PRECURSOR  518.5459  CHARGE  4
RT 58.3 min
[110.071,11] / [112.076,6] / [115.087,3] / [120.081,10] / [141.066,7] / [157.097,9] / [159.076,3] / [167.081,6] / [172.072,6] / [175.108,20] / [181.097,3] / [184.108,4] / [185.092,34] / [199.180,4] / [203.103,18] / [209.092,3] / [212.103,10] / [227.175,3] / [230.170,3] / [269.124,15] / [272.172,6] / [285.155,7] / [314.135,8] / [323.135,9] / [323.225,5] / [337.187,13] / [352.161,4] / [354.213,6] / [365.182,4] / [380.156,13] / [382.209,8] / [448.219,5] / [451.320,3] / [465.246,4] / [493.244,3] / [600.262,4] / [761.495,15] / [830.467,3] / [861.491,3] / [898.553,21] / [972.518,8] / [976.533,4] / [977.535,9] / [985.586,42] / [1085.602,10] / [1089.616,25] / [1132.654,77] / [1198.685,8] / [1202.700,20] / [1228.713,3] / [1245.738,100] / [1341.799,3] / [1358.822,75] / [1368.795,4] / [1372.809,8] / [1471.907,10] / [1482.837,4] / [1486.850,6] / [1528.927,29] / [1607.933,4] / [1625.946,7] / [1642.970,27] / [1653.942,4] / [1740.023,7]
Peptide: TTEPNGLILFSHGK(tmtpro)PR
Posterior probability: 0.99
Runners-up: none found
Molecular formula: C87[13C]7H152N24[15N]2O26 | Error: -0.1 ppm | Intensity explained: 71% | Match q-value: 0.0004 | Residues whose order the peaks leave open: G13-K14, P15-R16
Ions assigned:
[110.071,11] = imm(H) / [112.076,6] = n/a / [115.087,3] = n/a / [120.081,10] = imm(F) / [141.066,7] = n/a / [157.097,9] = n/a / [159.076,3] = n/a / [167.081,6] = n/a / [172.072,6] = internal NG / [175.108,20] = a2 / [181.097,3] = n/a / [184.108,4] = internal PN-28 / [185.092,34] = b2-18 / [199.180,4] = internal LI-28 / [203.103,18] = b2 / [209.092,3] = n/a / [212.103,10] = internal PN / [227.175,3] = internal LI / [230.170,3] = n/a / [269.124,15] = internal PNG / [272.172,6] = y2 / [285.155,7] = internal NGL / [314.135,8] = b3-18 / [323.135,9] = n/a / [323.225,5] = n/a / [337.187,13] = n/a / [352.161,4] = n/a / [354.213,6] = n/a / [365.182,4] = n/a / [380.156,13] = n/a / [382.209,8] = internal PNGL / [448.219,5] = n/a / [451.320,3] = n/a / [465.246,4] = n/a / [493.244,3] = n/a / [600.262,4] = b6 / [761.495,15] = y4 / [830.467,3] = n/a / [861.491,3] = n/a / [898.553,21] = y5 / [972.518,8] = n/a / [976.533,4] = n/a / [977.535,9] = n/a / [985.586,42] = y6 / [1085.602,10] = n/a / [1089.616,25] = n/a / [1132.654,77] = y7 / [1198.685,8] = n/a / [1202.700,20] = n/a / [1228.713,3] = y8-17 / [1245.738,100] = y8 / [1341.799,3] = y9-17 / [1358.822,75] = y9 / [1368.795,4] = n/a / [1372.809,8] = n/a / [1471.907,10] = y10 / [1482.837,4] = n/a / [1486.850,6] = n/a / [1528.927,29] = y11 / [1607.933,4] = n/a / [1625.946,7] = y12-17 / [1642.970,27] = y12 / [1653.942,4] = n/a / [1740.023,7] = y13

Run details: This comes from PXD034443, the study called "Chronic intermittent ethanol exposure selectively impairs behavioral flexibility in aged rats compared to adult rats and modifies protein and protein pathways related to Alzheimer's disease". Sample source (organism): Rattus norvegicus. The sample: material: hippocampus; time: young adult (8 weeks old at start); tmt mix: ethanol gavage and water gavage rats; fraction: 7. Digestion: trypsin. MS/MS acquired on Q Exactive HF.